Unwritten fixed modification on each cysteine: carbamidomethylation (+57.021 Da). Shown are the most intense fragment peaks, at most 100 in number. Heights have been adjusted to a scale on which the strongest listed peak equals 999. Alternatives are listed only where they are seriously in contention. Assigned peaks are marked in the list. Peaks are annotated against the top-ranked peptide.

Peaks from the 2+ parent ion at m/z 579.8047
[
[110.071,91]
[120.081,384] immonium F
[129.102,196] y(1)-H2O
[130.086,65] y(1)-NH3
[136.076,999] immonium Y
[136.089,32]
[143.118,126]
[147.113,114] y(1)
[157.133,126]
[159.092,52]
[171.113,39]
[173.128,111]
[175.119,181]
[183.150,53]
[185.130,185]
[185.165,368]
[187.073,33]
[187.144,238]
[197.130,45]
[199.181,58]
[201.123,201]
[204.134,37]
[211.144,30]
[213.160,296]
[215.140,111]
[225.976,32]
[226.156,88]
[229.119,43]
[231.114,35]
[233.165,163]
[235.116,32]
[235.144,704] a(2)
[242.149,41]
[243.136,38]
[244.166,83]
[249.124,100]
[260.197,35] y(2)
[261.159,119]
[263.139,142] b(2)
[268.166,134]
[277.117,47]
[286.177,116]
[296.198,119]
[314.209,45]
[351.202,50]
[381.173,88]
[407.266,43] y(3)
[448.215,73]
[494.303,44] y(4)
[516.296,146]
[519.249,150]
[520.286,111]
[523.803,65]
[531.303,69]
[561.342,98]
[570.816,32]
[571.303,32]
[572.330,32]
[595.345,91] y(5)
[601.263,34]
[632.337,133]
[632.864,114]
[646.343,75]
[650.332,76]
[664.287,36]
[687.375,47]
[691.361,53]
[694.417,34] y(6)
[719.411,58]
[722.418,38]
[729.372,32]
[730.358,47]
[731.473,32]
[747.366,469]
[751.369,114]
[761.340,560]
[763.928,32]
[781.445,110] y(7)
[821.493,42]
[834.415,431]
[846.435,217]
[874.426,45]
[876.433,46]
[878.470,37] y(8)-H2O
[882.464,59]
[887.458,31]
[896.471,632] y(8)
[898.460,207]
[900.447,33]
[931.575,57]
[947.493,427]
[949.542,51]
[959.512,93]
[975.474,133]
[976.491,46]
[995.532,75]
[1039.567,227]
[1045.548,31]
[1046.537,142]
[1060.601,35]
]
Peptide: YVDSVTSFLK - 99%
Monoisotopic mass: 1157.5968 Da
Mass error: -1.7 ppm
Bonds covered: 8 of 9
Observed mass: 1157.595 Da

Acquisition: Organism(s): Scophthalmus maximus. Sample conditions: material: liver lipid droplets; time: 48 hours post-injection; treatment: PBS injection (control). Digestion: trypsin. Spectra from Q Exactive HF, fragmentation method HCD.